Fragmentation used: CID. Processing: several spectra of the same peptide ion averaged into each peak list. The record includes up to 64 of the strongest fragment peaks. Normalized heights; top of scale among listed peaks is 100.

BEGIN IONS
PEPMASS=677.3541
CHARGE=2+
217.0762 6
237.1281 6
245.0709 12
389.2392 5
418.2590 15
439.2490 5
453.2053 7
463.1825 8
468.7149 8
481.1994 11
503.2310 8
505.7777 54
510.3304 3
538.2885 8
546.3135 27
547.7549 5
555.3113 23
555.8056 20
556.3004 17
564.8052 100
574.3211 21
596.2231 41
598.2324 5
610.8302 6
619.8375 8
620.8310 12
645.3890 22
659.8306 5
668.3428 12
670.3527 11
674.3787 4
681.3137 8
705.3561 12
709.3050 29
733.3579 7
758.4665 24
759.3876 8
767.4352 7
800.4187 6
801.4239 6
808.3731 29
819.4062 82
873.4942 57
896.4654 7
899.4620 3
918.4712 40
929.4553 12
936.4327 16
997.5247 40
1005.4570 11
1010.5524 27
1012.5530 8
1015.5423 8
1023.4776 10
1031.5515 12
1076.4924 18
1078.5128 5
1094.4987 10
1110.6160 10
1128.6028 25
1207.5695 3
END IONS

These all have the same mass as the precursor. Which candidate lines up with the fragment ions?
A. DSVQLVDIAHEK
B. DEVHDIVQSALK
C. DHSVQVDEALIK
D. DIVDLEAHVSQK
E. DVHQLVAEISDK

B

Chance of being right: 0.99
Annotated peaks:
- a2, 217.0762
- VH internal, 237.1281
- b2, 245.0709
- y4, 418.2590
- a4, 453.2053
- b4-H2O, 463.1825
- b8++, 468.7149
- b4, 481.1994
- b9-H2O++, 503.2310
- y9++, 505.7777
- y5, 546.3135
- b10++, 547.7549
- y10++, 555.3113
- y10++ isotope, 555.8056
- y10++ 2nd isotope, 556.3004
- b5, 596.2231
- y11-H2O++, 610.8302
- y11++, 619.8375
- y6, 645.3890
- prec-H2O++, 668.3428
- a6, 681.3137
- b6, 709.3050
- y7, 758.4665
- b7, 808.3731
- y8, 873.4942
- b8, 936.4327
- b9-H2O, 1005.4570
- y9, 1010.5524
- b9, 1023.4776
- b10-H2O, 1076.4924
- b10, 1094.4987
- b11, 1207.5695